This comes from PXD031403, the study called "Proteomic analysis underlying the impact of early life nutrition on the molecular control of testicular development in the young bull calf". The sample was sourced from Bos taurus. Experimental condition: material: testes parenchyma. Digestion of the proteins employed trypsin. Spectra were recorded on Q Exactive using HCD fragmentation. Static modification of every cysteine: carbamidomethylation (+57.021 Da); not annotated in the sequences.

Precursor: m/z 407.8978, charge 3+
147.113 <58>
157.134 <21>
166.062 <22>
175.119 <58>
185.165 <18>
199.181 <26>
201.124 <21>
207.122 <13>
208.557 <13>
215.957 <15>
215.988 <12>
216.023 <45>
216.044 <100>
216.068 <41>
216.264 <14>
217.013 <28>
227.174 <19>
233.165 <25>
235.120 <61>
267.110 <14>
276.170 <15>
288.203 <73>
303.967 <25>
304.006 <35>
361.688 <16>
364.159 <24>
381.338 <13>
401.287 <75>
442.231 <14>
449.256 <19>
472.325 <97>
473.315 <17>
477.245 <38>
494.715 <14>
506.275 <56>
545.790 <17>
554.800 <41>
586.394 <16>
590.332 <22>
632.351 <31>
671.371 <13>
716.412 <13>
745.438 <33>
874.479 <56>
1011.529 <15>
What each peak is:
175.119,y1
288.203,y2
401.287,y3
472.325,y4
632.351,y5
745.438,y6
874.479,y7
1011.529,y8
506.275,y8++
554.800,y9++
477.245,b4
590.332,b5
545.790,y9-H2O++
199.181,int. LI-CO
207.122,int. PH-CO
227.174,int. LI
235.120,int. PH
267.110,int. HE
364.159,int. PHE
Assignment: LPHELCALIR
Confidence in the match: 0.99
Modified residues: only the fixed ones
Chemical formula: C54H92N16O14S
Matched intensity: 54%
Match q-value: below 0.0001
From protein: Mitochondrial-processing peptidase subunit alpha (PMPCA, Q0P5M8)
Location: 461-470
Measured neutral mass: 1220.672 Da